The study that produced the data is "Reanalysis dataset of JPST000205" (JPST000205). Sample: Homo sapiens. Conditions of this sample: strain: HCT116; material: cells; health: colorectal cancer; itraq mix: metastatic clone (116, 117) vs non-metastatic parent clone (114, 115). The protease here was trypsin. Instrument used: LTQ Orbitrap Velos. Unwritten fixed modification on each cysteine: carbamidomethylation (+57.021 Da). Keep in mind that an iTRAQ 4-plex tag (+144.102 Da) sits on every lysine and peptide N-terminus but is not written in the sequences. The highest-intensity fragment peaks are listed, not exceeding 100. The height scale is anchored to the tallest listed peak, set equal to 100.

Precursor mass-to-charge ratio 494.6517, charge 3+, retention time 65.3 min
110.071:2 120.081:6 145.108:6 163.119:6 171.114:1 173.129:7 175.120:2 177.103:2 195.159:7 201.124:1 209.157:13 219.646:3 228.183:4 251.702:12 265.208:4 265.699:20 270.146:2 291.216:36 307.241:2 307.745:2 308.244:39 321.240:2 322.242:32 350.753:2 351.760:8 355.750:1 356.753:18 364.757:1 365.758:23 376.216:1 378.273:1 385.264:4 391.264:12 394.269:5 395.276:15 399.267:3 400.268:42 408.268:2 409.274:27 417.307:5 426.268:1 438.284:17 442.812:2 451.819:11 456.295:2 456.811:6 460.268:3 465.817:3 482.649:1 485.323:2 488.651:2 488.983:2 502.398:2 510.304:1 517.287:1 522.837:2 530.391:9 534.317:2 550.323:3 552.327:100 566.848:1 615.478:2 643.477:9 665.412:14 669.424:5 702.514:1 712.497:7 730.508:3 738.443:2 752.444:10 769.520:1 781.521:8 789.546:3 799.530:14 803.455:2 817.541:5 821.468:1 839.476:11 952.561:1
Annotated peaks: 291.216 -> y1+ +K; 438.284 -> y2+ +F; 219.646 -> y2++; 552.327 -> y4+ +GG; 665.412 -> y5+ +L; 752.444 -> y6+ +S; 839.476 -> y7+ +S; 952.561 -> y8+ +L; 417.307 -> b1+ +K; 209.157 -> b1++; 530.391 -> b2+ +L; 265.699 -> b2++; 643.477 -> b3+ +L; 322.242 -> b3++; 730.508 -> b4+ +S; 365.758 -> b4++; 817.541 -> b5+ +S; 409.274 -> b5++; 465.817 -> b6++ +L; 522.837 -> b8++ +GG; 534.317 -> y4-H2O+; 821.468 -> y7-H2O+; 712.497 -> b4-H2O+; 356.753 -> b4-H2O++; 799.530 -> b5-H2O+; 400.268 -> b5-H2O++; 456.811 -> b6-H2O++; 485.323 -> b7-H2O++; 502.398 -> a2+; 615.478 -> a3+; 702.514 -> a4+; 789.546 -> a5+; 488.651 -> p-H2O+++; 171.114 -> int. LG; 173.129 -> int. LS-CO; 201.124 -> int. LS; 120.081 -> immonium F; 145.108 -> tag ion; 488.983 -> p-H2O+++ iso1
Matches:
1) KLLSSLGGFK (confidence 99%)
PTMs: only the fixed ones; Molecular formula: C61[13C]9H120N15[15N]3O16; Calculated mass: 1480.9343 Da; Precursor mass error: -0.7 ppm; Matched intensity: 71%; Backbone bonds with an ion: 8 of 9; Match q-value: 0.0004; Protein match: Stalled ribosome sensor GCN1 (GCN1, Q92616); Protein positions: 590-599; Taxon: Homo sapiens; Measured neutral mass: 1480.933 Da; Order not fixed by the main ion series: none